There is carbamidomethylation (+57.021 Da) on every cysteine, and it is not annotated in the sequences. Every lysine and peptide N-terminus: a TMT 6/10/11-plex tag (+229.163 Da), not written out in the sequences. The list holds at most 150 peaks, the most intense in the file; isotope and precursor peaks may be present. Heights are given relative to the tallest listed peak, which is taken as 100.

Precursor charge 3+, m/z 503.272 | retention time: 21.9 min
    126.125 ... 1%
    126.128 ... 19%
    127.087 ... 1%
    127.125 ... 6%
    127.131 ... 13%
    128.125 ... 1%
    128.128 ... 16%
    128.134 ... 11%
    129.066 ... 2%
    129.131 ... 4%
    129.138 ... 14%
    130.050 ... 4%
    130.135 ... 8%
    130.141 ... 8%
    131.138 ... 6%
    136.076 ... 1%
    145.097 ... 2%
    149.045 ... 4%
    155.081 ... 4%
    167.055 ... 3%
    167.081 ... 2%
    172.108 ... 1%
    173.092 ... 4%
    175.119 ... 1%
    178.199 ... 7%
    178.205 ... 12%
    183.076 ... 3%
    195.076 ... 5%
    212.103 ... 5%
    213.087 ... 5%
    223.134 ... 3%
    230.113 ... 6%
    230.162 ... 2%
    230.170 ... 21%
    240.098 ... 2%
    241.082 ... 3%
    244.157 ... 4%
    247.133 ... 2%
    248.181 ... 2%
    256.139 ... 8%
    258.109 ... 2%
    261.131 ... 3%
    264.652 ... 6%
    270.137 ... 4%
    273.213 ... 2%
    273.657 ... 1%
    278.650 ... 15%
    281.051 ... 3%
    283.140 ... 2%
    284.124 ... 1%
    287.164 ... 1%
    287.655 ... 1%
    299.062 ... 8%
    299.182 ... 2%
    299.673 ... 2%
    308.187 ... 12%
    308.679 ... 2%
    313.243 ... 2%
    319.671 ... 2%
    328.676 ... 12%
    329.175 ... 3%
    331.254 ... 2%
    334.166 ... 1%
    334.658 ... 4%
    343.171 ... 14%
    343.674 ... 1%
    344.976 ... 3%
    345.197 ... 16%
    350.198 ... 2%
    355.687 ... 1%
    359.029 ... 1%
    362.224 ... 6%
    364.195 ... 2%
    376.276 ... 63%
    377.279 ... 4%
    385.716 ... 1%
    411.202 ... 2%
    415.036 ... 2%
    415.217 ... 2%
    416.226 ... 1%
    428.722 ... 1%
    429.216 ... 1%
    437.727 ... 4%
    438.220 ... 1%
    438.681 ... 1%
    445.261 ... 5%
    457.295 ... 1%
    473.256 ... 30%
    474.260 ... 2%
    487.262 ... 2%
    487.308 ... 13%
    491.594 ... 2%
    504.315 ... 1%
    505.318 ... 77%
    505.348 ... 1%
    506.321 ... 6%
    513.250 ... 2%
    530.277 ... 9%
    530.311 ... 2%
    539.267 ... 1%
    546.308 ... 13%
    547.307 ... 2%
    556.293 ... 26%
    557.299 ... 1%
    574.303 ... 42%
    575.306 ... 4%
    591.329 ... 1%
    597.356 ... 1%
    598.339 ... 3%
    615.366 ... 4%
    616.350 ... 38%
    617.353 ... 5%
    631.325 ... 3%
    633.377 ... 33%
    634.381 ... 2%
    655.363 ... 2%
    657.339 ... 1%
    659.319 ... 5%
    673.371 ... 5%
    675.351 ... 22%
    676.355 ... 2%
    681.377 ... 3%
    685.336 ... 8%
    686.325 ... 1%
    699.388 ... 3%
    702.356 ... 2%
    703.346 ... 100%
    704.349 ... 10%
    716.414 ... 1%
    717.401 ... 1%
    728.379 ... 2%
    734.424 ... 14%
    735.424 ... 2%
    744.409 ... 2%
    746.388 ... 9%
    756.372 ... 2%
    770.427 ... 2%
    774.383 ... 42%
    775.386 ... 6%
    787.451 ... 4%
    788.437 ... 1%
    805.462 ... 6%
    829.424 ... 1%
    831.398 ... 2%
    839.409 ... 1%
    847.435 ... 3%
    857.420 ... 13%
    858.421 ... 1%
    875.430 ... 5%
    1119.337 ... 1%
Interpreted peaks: b4 703.35; y2 505.32; y1 376.28; b5 774.38; b3 574.30; y3-NH3 616.35; y3 633.38; b2 473.26; b3-H2O 556.29; a4 675.35; cleaved tag 230.17; reporter 126.13; b1 345.20; reporter 128.13; reporter 129.14; y4 734.42; a3 546.31; reporter 127.13; y2-H2O 487.31; b6-H2O 857.42; y3-H2O²⁺ 308.19; reporter 128.13; b4 isotope 704.35; a5 746.39; reporter 130.14; b4-H2O 685.34; reporter 130.14; reporter 131.14; internal QT 230.11; reporter 127.13; y2 isotope 506.32; b5 isotope 775.39; y5 805.46; a2 445.26; b6 875.43; internal QT-H2O 212.10; y3-NH3 isotope 617.35; reporter 129.13; y2-H2O²⁺ 244.16; y1 isotope 377.28; y5-H2O 787.45; internal AT 173.09; internal AT-H2O 155.08; y3-H2O 615.37; b3 isotope 575.31; a6 847.44; y3 isotope 634.38; b2 isotope 474.26; b5-H2O 756.37; internal QE 258.11; internal AT-CO 145.10; a4 isotope 676.36; y3-NH3²⁺ 308.68; internal QE-H2O 240.10; y4 isotope 735.42; a3 isotope 547.31; y4-H2O 716.41; y5-NH3 788.44; reporter 126.13; b6-H2O isotope 858.42; b4-NH3 686.33; b3-H2O isotope 557.30; reporter 128.13; y4-NH3 717.40
Interpretation: DQTEATQEK - 0.99
Theoretical neutral mass: 1506.7931 Da | Intensity explained: 76% | Species: Mus musculus | Residues whose order the peaks leave open: none

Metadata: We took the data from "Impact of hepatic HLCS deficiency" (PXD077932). Sample origin: Mus musculus. Recorded for this sample: run type: fraction series; material: liver; genotype: Hlcs floxed; time: 24 h fasted; tmt mix: eGFP-injected control and iCre-injected Hlcs liver knockout; fraction: 5. Digestion protease: trypsin. Fragmentation by HCD; spectra measured on Orbitrap Fusion Lumos.